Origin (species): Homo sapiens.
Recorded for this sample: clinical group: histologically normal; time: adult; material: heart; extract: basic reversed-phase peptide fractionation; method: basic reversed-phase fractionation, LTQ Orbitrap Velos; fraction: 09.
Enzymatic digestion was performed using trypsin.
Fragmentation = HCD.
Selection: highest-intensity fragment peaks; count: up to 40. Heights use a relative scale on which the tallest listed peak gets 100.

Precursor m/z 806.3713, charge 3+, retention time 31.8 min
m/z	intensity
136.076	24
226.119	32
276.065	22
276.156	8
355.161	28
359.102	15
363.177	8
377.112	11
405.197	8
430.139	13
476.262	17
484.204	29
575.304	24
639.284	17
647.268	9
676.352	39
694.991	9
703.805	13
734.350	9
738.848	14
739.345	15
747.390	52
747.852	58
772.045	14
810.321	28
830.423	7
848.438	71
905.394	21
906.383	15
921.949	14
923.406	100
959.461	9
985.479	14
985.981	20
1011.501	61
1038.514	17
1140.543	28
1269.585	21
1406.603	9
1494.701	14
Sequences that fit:
- C(cam)N(deam)TAPHQIPQEEYTATGLEEK - 99%
Modified residues: carbamidomethylation on C1 and deamidation on N2 | Formula: C102H157N27O39S | Calculated monoisotopic mass: 2416.0853 Da | Error: +2.8 ppm | Intensity explained: 92% | Protein match: Titin (TTN, Q8WZ42) | Residues: 20166-20186
Peak annotations:
y2 276.156
y3 405.197
y5 575.304
y6 676.352
y7 747.390
y8 848.438
y9 1011.501
y10 1140.543
y11 1269.585
y13 1494.701
y13(2+) 747.852
y17(2+) 985.479
b2 276.065
b3 377.112
b7 810.321
b8 923.406
b11(2+) 639.284
b12 1406.603
b12(2+) 703.805
y8-H2O 830.423
y13-H2O(2+) 738.848
y13-NH3(2+) 739.345
b3-H2O 359.102
b4-H2O 430.139
b8-H2O 905.394
b8-NH3 906.383
int PQ 226.119
int PQE 355.161
int PHQ 363.177
int PHQI 476.262
int PQEE 484.204
int PQEEY 647.268
imm(Y) 136.076
y17(2+) 13C 985.981